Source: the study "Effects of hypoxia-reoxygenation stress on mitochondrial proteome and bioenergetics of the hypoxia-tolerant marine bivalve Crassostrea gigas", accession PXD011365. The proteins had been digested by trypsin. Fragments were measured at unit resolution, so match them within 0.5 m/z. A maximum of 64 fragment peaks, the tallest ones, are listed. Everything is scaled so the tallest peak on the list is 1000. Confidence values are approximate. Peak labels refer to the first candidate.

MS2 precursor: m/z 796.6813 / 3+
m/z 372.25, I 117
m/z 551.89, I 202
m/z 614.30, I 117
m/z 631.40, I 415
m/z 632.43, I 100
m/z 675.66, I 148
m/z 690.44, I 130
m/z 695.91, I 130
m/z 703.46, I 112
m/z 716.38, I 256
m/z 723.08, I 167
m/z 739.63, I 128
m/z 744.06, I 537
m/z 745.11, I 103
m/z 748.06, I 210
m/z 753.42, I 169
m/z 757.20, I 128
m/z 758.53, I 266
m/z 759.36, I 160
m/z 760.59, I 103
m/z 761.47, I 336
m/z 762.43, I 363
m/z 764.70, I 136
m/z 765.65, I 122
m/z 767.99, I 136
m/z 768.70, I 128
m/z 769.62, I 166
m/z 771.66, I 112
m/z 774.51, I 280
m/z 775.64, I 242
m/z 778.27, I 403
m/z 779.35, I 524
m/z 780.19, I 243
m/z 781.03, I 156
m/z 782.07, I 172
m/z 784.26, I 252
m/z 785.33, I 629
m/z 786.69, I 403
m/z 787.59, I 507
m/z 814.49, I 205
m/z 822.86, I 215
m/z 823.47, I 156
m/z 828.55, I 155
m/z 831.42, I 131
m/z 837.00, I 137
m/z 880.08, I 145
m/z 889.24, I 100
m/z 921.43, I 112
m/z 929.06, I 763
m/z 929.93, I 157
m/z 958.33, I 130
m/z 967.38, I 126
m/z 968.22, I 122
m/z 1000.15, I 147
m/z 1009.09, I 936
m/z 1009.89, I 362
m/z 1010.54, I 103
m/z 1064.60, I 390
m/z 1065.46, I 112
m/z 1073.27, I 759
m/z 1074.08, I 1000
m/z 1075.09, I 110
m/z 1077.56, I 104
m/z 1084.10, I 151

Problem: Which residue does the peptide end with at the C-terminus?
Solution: Lysine, K.

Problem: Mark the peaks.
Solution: [(716.38, "y6+"), (831.42, "y7+"), (551.89, "y9++"), (822.86, "y13++"), (929.06, "y15++"), (1009.09, "y16++"), (372.25, "b3+"), (744.06, "b6+"), (779.35, "b12++"), (837.00, "b13++"), (967.38, "b15++"), (1073.27, "b17++ or y17++"), (745.11, "b6+ M+1")]

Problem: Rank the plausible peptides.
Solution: NKEC(cam)PDQWLDRDDTC(cam)PNPK
Certainty: 99%
Competing matches: none

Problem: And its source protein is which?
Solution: Hepatocyte growth factor receptor (A0A8W8LLR9), residues 766 to 784 (not unique: other genes encoding it, 2).

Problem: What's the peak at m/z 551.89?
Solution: m/z 551.89 is due to y9++, that is, the last 9 residues (RDDTCPNPK), charge 2+.

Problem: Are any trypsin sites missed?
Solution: The chain stayed uncut after K2 and R11, which makes 2.

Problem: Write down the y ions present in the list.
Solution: y6, y7, y9, y13, y15 and y16.